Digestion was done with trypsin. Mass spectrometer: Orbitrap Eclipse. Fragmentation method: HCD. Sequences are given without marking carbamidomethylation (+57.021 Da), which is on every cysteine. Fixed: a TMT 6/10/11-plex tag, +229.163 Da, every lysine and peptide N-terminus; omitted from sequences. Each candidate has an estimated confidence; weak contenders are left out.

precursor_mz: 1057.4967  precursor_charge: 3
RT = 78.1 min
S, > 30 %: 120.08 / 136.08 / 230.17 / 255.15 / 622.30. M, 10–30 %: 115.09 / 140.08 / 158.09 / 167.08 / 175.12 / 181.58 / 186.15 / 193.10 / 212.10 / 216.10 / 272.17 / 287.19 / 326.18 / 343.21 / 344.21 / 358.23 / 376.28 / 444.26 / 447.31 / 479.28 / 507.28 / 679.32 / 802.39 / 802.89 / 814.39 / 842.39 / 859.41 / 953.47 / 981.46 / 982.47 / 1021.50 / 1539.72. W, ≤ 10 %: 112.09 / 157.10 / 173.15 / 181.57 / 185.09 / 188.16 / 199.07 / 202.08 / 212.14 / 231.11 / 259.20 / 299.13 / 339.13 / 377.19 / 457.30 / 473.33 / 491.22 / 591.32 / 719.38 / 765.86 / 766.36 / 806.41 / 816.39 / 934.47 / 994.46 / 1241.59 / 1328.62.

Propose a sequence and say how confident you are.
- GGYDGYRPSFSNTPNSGYSQSQFTAPR, 0.99

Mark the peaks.
230.17 whole tag, 622.30 b4, 136.08 immonium Y, 255.15 y2-NH3, 120.08 immonium F, 272.17 y2, 679.32 b5, 216.10 NT internal, 982.47 b7-NH3 isotope, 175.12 y1, 981.46 b7-NH3, 814.39 a6, 479.28 a3, 212.10 PN internal, 344.21 b2, 287.19 b1, 507.28 b3, 842.39 b6, 1539.72 y14, 343.21 y3, 444.26 y4, 1021.50 y9, 158.09 y1-NH3, 167.08 PS-H2O internal, 326.18 y3-NH3, 185.09 PS internal, 112.09 immonium R-NH3, 816.39 b13++, 1241.59 y11, 299.13 PNS internal, 491.22 QSQF internal, 202.08 SN internal, 766.36 b12++ isotope, 765.86 b12++, 377.19 GYR internal, 591.32 y5, 259.20 a1, 806.41 y7, 719.38 y6, 1328.62 y12, 157.10 PS-CO internal, 934.47 y8